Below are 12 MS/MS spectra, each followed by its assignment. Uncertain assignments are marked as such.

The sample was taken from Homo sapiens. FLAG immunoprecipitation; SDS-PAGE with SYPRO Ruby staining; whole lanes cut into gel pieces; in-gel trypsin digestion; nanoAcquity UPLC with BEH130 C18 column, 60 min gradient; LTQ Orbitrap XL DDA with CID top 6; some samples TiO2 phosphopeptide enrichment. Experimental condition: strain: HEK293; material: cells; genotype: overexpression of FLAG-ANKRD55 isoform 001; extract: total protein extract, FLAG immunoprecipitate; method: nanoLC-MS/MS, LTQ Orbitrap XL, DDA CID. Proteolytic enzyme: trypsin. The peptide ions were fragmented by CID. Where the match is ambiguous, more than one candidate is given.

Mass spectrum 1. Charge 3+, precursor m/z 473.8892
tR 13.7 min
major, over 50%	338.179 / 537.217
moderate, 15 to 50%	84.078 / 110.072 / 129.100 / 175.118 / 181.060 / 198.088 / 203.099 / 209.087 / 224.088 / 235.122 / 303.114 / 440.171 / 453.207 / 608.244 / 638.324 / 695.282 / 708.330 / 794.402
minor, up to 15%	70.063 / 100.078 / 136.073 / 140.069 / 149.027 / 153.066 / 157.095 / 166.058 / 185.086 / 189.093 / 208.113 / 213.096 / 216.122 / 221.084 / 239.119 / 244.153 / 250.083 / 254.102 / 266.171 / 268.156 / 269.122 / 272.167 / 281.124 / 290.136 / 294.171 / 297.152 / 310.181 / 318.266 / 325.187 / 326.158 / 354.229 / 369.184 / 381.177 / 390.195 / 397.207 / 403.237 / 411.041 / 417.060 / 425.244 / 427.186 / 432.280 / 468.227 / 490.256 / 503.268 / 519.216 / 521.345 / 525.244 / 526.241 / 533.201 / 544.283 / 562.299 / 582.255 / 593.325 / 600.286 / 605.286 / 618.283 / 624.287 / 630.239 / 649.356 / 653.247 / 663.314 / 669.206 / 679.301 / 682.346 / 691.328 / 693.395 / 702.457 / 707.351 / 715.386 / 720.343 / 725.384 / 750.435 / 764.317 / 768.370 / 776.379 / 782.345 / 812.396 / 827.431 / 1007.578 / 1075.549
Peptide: ATSHAGLSSAPHHM(ox)
Confidence: high
Competing matches: nothing close
Modified residues: oxidation on M14
Marked peaks: 303.11: y2+; 440.17: y3+; 537.22: y4+; 269.12: y4++; 695.28: y6+; 624.29: y12++; 468.23: b5+; 525.24: b6+; 638.32: b7+; 812.40: b9+; 519.22: y4-H2O+; 764.32: y7-H2O+; 707.35: b8-H2O+; 70.06: imm. P; 110.07: imm. H

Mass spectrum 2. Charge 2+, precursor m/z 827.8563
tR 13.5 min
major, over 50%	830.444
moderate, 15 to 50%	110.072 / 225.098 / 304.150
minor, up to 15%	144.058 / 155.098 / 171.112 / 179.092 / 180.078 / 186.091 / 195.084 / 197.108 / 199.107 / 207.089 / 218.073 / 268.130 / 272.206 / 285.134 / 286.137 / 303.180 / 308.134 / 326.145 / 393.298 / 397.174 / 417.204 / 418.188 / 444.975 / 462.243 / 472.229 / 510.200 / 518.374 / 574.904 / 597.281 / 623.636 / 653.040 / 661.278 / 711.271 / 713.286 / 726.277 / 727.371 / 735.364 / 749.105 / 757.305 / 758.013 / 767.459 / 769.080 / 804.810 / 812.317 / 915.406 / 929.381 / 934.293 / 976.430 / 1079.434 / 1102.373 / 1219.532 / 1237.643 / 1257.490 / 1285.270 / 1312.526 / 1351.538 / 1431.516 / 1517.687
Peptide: HSTAAEESEHSANPTS
Confidence: fairly high
Competing matches: nothing close
Modified residues: none
Marked peaks: 304.15: y3+; 418.19: y4+; 929.38: y9+; 225.10: b2+; 326.15: b3+; 1079.43: b10+; 1351.54: b13+; 286.14: y3-H2O+; 1312.53: y13-NH3+; 207.09: b2-H2O+; 308.13: b3-H2O+; 110.07: imm. H

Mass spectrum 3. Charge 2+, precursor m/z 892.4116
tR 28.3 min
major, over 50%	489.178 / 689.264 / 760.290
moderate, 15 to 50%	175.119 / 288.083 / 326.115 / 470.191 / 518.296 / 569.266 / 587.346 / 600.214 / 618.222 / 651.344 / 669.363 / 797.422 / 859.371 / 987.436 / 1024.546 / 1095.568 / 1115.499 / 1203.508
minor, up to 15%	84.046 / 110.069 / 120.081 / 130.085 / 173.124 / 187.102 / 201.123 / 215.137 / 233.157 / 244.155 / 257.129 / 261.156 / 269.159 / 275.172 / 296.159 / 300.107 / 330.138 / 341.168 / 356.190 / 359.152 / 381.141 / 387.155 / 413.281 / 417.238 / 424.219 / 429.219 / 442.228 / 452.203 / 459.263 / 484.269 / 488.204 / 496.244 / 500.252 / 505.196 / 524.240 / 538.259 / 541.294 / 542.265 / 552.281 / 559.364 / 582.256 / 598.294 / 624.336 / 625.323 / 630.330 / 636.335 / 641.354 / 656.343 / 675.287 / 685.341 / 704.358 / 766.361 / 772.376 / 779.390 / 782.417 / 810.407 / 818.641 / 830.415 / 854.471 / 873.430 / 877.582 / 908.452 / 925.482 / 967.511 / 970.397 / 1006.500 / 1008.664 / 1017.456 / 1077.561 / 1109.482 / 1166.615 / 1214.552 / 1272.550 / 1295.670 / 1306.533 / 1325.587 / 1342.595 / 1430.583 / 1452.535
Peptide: ELAQQVQQVAAEYC(triox)R
Confidence: fairly high
Competing matches: nothing close
Modified residues: trioxidation on C14
Marked peaks: 175.12: y1+; 326.12: y2+; 489.18: y3+; 618.22: y4+; 689.26: y5+; 760.29: y6+; 859.37: y7+; 987.44: y8+; 1115.50: y9+; 1214.55: y10+; 1342.60: y11+; 442.23: b4+; 669.36: b6+; 797.42: b7+; 925.48: b8+; 1024.55: b9+; 1095.57: b10+; 1166.62: b11+; 1295.67: b12+; 600.21: y4-H2O+; 970.40: y8-NH3+; 1325.59: y11-NH3+; 296.16: b3-H2O+; 424.22: b4-H2O+; 552.28: b5-H2O+; 651.34: b6-H2O+; 779.39: b7-H2O+; 908.45: b8-NH3+; 1077.56: b10-H2O+; 215.14: a2+; 84.05: imm. E-H2O

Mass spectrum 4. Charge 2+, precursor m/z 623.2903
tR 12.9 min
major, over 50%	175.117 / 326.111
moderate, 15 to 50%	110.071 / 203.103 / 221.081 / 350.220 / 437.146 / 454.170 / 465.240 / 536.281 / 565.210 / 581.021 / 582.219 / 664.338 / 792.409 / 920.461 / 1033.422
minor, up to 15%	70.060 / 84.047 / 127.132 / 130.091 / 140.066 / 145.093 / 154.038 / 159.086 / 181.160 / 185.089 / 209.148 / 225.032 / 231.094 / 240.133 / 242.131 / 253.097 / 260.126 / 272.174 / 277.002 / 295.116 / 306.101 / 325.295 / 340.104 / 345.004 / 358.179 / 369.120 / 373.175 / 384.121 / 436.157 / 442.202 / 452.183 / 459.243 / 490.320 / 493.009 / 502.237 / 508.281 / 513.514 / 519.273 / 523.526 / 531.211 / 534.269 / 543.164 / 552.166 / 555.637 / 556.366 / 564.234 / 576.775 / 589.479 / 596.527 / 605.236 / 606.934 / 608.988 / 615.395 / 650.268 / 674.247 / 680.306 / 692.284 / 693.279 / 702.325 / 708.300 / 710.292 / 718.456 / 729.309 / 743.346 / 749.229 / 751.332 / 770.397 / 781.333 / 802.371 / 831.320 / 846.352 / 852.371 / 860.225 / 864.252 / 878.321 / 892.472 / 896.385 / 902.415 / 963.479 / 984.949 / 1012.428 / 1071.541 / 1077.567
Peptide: VLHDAQQQC(triox)R
Confidence: fairly high
Competing matches: nothing close
Modified residues: trioxidation on C9
Marked peaks: 175.12: y1+; 326.11: y2+; 454.17: y3+; 582.22: y4+; 710.29: y5+; 781.33: y6+; 1033.42: y8+; 350.22: b3+; 465.24: b4+; 536.28: b5+; 664.34: b6+; 792.41: b7+; 920.46: b8+; 436.16: y3-H2O+; 437.15: y3-NH3+; 565.21: y4-NH3+; 110.07: imm. H

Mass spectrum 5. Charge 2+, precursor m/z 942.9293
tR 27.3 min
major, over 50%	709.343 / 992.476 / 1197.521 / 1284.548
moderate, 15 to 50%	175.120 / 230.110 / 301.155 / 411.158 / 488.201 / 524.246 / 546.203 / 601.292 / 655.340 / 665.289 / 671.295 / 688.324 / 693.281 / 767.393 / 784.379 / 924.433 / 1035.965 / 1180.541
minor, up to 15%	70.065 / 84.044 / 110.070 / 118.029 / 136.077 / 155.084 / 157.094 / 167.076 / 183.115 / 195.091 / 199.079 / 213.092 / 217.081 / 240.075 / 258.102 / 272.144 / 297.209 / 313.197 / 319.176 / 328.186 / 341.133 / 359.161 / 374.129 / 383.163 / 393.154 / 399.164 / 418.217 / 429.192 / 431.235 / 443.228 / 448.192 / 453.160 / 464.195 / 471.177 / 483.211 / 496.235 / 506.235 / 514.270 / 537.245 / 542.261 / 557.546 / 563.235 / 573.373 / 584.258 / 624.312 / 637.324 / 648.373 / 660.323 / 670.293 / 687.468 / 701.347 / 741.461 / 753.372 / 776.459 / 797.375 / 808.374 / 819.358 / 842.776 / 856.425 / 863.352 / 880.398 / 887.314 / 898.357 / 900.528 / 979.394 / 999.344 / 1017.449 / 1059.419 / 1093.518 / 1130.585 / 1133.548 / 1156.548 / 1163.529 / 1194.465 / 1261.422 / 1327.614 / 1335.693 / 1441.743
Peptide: QETELSPEM(ox)ISSGSW(diox)R
Confidence: low
Competing matches: nothing close
Marked peaks: 175.12: y1+; 537.25: y4+; 1197.52: y10+; 1284.55: y11+; 359.16: b3+; 488.20: b4+; 601.29: b5+; 688.32: b6+; 693.28: y6-H2O+; 471.18: b4-NH3+; 584.26: b5-NH3+; 670.29: b6-H2O+; 671.30: b6-NH3+; 1156.55: b10-H2O+; 230.11: a2+; 660.32: a6+; 70.07: imm. P; 84.04: imm. E-H2O

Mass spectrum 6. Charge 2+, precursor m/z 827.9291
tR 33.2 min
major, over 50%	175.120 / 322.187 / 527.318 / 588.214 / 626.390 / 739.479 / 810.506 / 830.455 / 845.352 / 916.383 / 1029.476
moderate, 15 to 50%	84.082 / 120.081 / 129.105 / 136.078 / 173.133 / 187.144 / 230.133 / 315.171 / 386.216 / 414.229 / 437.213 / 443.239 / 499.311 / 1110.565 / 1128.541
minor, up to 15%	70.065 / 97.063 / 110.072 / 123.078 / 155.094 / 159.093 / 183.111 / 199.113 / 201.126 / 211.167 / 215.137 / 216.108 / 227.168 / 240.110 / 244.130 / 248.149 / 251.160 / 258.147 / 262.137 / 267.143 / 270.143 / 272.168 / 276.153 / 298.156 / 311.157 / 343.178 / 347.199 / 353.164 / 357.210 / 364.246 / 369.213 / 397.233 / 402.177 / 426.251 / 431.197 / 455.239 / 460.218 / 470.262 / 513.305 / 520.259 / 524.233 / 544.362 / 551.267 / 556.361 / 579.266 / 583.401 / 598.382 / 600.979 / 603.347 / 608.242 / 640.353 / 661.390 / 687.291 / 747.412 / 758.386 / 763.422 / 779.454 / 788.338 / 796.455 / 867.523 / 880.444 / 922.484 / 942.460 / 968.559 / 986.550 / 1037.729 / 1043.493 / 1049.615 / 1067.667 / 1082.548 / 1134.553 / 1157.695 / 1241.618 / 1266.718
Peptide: KADVIVLAGTVC(triox)DFR
Confidence: fairly high
Competing matches: nothing close
Modified residues: trioxidation on C12
Marked peaks: 175.12: y1+; 322.19: y2+; 437.21: y3+; 588.21: y4+; 788.34: y6+; 845.35: y7+; 916.38: y8+; 1029.48: y9+; 1128.54: y10+; 1241.62: y11+; 315.17: b3+; 414.23: b4+; 527.32: b5+; 626.39: b6+; 739.48: b7+; 810.51: b8+; 867.52: b9+; 968.56: b10+; 1067.67: b11+; 183.11: b2-NH3+; 1049.62: b11-H2O+; 201.13: TV internal; 258.15: GTV internal; 84.08: imm. K-NH3; 120.08: imm. F

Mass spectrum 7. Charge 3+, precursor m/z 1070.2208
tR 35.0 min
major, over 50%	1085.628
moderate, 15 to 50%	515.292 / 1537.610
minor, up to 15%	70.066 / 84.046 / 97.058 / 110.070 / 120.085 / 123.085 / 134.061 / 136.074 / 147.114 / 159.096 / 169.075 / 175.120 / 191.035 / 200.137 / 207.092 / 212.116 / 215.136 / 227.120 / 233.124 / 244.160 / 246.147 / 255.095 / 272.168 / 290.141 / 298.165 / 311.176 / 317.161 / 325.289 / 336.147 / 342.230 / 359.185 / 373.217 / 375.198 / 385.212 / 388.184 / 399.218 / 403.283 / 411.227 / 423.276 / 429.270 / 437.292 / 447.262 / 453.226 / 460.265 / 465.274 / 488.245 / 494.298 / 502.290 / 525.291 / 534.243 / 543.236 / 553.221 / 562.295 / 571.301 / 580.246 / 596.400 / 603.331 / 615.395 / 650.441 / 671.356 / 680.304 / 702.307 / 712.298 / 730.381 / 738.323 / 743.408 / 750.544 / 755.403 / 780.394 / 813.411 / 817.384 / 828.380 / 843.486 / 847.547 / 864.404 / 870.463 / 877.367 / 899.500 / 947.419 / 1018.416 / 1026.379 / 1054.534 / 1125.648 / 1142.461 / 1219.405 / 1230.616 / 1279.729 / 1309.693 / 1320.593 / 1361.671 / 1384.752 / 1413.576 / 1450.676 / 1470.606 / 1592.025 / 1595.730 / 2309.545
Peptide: TLVTSGVSSYQHTSVTLEFFETVVRYEK as its M+1 isotope
Confidence: very low
Competing matches: nothing close
Marked peaks: 147.11: y1+; 298.17: y4++; 780.39: y12++; 215.14: b2+; 502.29: b5+; 1361.67: b13+; 84.05: imm. E-H2O; 110.07: imm. H; 136.07: imm. Y

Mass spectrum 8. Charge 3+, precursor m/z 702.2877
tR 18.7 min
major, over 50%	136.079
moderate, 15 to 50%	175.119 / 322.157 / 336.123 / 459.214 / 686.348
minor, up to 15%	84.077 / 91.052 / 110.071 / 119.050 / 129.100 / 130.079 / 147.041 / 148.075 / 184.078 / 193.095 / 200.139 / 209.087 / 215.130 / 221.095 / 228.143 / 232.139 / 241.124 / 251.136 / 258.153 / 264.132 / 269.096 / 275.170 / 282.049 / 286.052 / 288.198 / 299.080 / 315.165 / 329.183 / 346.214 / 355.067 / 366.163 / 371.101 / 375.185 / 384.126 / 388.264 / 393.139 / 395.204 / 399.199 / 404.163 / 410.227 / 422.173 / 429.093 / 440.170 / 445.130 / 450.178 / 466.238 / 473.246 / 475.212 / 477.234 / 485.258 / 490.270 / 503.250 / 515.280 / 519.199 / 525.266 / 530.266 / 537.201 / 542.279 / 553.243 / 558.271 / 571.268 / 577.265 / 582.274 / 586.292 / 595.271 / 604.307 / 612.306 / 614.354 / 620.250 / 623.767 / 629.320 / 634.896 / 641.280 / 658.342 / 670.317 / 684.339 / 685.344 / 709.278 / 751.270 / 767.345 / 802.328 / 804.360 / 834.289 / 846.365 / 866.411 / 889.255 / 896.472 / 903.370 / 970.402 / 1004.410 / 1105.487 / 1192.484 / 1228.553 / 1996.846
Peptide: YGDGGSTFQSTTGHC(triox)VHM(ox)R
Confidence: fairly high
Competing matches: nothing close
Modified residues: trioxidation on C15 and oxidation on M18
Marked peaks: 175.12: y1+; 322.16: y2+; 459.21: y3+; 558.27: y4+; 709.28: y5+; 903.37: y7+; 1004.41: y8+; 553.24: y9++; 1192.48: y10+; 221.10: b2+; 336.12: b3+; 393.14: b4+; 537.20: b6+; 193.10: a2+; 110.07: imm. H; 136.08: imm. Y

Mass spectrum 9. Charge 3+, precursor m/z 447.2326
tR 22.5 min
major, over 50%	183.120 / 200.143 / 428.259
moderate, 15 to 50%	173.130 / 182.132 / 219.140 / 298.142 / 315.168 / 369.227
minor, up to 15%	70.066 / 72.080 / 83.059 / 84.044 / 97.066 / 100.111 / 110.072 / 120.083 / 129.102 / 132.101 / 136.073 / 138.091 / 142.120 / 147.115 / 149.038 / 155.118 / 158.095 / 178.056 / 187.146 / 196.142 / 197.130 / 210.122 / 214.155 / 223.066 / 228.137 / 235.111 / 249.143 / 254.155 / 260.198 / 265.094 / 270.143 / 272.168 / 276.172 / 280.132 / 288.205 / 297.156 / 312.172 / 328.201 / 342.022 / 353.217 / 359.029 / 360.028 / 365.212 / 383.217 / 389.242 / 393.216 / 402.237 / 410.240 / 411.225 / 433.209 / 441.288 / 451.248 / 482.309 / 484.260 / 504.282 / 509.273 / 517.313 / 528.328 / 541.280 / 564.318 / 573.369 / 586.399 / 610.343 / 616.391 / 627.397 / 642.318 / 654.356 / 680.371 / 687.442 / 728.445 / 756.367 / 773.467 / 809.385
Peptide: no confident match

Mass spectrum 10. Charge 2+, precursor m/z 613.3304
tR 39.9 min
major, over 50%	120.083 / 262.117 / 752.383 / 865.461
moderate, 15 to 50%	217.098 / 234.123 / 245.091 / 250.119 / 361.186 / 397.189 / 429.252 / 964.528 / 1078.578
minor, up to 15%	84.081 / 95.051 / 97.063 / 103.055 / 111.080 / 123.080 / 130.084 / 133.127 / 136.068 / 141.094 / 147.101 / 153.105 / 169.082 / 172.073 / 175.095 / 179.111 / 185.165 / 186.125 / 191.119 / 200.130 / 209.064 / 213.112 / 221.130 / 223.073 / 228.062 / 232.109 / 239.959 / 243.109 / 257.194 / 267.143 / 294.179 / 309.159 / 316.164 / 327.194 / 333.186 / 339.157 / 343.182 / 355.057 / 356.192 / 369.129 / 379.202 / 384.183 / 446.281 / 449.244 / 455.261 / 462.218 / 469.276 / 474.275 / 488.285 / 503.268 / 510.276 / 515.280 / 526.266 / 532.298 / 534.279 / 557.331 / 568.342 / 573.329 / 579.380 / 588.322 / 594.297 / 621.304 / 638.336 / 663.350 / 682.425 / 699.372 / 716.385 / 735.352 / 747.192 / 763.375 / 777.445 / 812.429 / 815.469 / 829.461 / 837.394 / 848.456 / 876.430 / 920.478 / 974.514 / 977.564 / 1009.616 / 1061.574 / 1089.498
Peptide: FNVLNQIFCK
Confidence: high
Competing matches: nothing close
Modified residues: none
Marked peaks: 250.12: y2+; 397.19: y3+; 510.28: y4+; 638.34: y5+; 752.38: y6+; 865.46: y7+; 964.53: y8+; 1078.58: y9+; 262.12: b2+; 361.19: b3+; 474.28: b4+; 588.32: b5+; 716.39: b6+; 829.46: b7+; 130.08: y1-NH3+; 621.30: y5-NH3+; 735.35: y6-NH3+; 245.09: b2-NH3+; 343.18: b3-H2O+; 812.43: b7-NH3+; 234.12: a2+; 333.19: a3+; 446.28: a4+; 243.11: NQ internal; 356.19: LNQ internal; 455.26: VLNQ internal; 469.28: LNQI internal; 84.08: imm. K-NH3; 120.08: imm. F

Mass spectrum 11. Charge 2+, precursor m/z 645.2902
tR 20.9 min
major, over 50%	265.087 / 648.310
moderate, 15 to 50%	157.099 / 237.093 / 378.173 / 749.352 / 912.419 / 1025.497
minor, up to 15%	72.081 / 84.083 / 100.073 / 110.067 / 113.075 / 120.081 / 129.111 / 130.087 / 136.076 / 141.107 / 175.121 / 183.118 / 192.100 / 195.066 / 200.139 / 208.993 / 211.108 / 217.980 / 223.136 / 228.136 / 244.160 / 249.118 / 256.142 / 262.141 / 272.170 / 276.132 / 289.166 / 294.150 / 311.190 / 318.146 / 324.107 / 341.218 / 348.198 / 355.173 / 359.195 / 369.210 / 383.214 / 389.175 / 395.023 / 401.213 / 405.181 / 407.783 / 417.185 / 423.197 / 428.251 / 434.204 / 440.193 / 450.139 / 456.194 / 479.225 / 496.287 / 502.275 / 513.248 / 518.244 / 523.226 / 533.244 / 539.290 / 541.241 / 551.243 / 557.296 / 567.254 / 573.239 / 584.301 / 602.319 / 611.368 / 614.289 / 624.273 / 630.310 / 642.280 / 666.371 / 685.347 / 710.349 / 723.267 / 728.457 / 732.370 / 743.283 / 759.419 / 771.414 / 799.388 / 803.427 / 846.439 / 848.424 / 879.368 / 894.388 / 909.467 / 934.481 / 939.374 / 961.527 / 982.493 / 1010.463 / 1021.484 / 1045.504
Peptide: TM(diox)LYTPQEM(ox)K
Confidence: fairly high
Competing matches: nothing close
Modified residues: dioxidation on M2 and oxidation on M9
Marked peaks: 294.15: y2+; 423.20: y3+; 551.24: y4+; 648.31: y5+; 749.35: y6+; 912.42: y7+; 1025.50: y8+; 513.25: y8++; 265.09: b2+; 378.17: b3+; 541.24: b4+; 642.28: b5+; 130.09: y1-NH3+; 359.20: y3-CH4SO+; 405.18: y3-H2O+; 533.24: y4-H2O+; 848.42: y7-CH4SO+; 894.39: y7-H2O+; 523.23: b4-H2O+; 624.27: b5-H2O+; 237.09: a2+; 614.29: a5+; 84.08: imm. K-NH3; 136.08: imm. Y

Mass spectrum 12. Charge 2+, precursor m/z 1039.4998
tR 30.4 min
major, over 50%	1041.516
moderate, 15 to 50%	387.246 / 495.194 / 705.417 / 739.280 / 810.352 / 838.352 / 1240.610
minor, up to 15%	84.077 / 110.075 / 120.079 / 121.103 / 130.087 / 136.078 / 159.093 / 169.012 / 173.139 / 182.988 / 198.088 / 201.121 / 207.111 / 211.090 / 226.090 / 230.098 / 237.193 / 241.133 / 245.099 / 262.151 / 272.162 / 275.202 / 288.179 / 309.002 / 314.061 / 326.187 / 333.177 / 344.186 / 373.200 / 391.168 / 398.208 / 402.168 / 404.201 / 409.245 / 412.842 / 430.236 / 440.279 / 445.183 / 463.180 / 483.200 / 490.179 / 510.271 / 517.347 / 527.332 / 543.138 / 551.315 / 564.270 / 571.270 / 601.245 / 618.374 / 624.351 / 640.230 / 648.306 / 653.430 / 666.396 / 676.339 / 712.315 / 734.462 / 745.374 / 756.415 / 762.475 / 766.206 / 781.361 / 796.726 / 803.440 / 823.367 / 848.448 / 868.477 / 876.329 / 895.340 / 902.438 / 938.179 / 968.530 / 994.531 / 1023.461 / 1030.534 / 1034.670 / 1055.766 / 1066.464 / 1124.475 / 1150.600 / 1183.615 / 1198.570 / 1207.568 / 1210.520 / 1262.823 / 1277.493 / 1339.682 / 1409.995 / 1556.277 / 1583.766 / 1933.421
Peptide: VPFC(triox)PM(ox)VGSEVYSTEIKK
Confidence: low
Competing matches: nothing close
Marked peaks: 275.20: y2+; 618.37: y5+; 705.42: y6+; 868.48: y7+; 1183.62: y10+; 495.19: b4+; 739.28: b6+; 838.35: b7+; 1210.52: b11+; 130.09: y1-NH3+; 326.19: b3-H2O+; 810.35: a7+; 391.17: M(ox)VGS internal; 120.08: imm. F; 136.08: imm. Y